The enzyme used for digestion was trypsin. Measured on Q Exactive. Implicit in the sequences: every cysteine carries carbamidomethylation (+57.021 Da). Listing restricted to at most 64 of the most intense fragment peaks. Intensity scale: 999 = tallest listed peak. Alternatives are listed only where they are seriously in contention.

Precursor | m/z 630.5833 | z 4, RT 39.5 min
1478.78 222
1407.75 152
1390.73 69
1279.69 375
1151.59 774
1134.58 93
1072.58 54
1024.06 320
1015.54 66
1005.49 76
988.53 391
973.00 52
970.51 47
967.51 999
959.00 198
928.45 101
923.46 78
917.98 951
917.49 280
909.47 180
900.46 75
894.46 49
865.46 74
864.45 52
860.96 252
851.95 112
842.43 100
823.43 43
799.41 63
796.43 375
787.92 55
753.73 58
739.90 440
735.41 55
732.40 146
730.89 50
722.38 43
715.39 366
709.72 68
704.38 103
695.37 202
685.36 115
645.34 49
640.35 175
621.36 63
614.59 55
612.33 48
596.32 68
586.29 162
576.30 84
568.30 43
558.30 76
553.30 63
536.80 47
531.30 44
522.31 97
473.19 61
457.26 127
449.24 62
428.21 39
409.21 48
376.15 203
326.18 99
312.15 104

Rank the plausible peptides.
#1 M[Oxidation]IDPIVNELAQKYAGQFKFYK (confidence 0.99)

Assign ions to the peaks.
732.40 y5, 917.49 y7, 988.53 y8, 1151.59 y9, 576.30 y9++, 1279.69 y10, 640.35 y10++, 1407.75 y11, 704.38 y11++, 1478.78 y12, 739.90 y12++, 796.43 y13++, 531.30 y13+++, 860.96 y14++, 917.98 y15++, 612.33 y15+++, 967.51 y16++, 645.34 y16+++, 1024.06 y17++, 1072.58 y18++, 715.39 y18+++, 536.80 y18++++, 753.73 y19+++, 586.29 b5, 685.36 b6, 799.41 b7, 928.45 b8, 894.46 b16++, 900.46 y7-NH3, 1134.58 y9-NH3, 1390.73 y11-NH3, 787.92 y13-NH3++, 851.95 y14-H2O++, 909.47 y15-NH3++, 959.00 y16-NH3++, 1015.54 y17-NH3++, 409.21 b4-CH4SO, 621.36 b6-CH4SO, 735.41 b7-CH4SO, 864.45 b8-CH4SO, 558.30 a5, 428.21 int NELA, 553.30 int PIVNE